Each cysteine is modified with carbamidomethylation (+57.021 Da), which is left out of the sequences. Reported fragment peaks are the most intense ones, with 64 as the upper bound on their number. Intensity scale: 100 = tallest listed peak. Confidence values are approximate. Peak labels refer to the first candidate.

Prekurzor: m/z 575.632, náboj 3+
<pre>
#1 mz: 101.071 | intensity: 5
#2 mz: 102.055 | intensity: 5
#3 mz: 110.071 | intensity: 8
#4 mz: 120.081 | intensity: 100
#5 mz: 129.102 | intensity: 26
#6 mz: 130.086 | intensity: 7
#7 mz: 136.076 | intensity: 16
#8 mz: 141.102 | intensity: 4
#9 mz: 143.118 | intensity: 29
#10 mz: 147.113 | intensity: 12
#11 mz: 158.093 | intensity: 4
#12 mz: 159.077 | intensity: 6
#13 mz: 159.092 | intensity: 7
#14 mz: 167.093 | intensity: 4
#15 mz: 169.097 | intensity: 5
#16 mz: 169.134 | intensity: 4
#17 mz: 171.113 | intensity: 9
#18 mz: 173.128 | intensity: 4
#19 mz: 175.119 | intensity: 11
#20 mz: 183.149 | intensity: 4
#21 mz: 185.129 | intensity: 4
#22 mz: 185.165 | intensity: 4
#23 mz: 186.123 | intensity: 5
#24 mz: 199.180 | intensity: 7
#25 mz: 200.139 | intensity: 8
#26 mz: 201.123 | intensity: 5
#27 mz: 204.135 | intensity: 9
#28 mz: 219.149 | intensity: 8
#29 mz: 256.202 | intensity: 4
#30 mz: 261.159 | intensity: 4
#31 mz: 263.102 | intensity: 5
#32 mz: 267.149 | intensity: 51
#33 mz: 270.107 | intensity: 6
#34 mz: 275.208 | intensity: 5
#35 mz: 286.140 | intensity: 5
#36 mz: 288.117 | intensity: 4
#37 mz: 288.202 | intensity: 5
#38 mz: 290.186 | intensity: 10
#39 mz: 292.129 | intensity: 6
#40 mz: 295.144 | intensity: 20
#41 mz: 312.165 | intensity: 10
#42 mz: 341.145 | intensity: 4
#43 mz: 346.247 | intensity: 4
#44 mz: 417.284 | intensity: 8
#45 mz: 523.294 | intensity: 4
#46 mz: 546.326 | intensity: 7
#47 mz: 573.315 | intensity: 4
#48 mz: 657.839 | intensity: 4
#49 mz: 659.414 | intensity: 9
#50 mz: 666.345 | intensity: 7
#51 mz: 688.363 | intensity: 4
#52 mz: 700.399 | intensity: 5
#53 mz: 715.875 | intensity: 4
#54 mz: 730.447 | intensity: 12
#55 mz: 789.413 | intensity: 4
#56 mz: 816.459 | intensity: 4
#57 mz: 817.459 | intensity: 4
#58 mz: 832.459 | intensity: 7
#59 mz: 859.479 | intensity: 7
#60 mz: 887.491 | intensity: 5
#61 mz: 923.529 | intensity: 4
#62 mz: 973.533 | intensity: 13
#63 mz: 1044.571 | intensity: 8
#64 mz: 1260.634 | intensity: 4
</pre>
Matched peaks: immonium E at 102.055; immonium F at 120.081; y1-H2O at 129.102; y1-NH3 at 130.086; internal VA-CO at 143.118; y1 at 147.113; internal VA at 171.113; internal AL at 185.129; internal AK at 200.139; a2 at 267.149; y2 at 275.208; internal VAD at 286.140; b2 at 295.144; y3 at 346.247; y4 at 417.284; y5 at 546.326; y11(2+) at 573.315; y13-NH3(2+) at 657.839; y6 at 659.414; y13(2+) at 666.345; y14(2+) at 715.875; y7 at 730.447; y15(2+) at 789.413; y8 at 859.479; y9 at 973.533; y10 at 1044.571; y12 at 1260.634
First choice: FFVADTANEALEAAKK 99%
Matched intensity: 64%
Cleavages seen: 15 of 15
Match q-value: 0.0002
Stretches of unproven order: none

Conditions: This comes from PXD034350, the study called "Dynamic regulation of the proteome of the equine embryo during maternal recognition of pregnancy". Biological source: Equus caballus. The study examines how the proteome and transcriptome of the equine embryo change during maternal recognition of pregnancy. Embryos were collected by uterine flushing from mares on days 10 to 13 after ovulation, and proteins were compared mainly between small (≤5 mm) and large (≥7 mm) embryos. Conditions of this sample: material: embryo (conceptus). For digestion, trypsin was used. MS instrument: Q Exactive HF | fragmentation: HCD.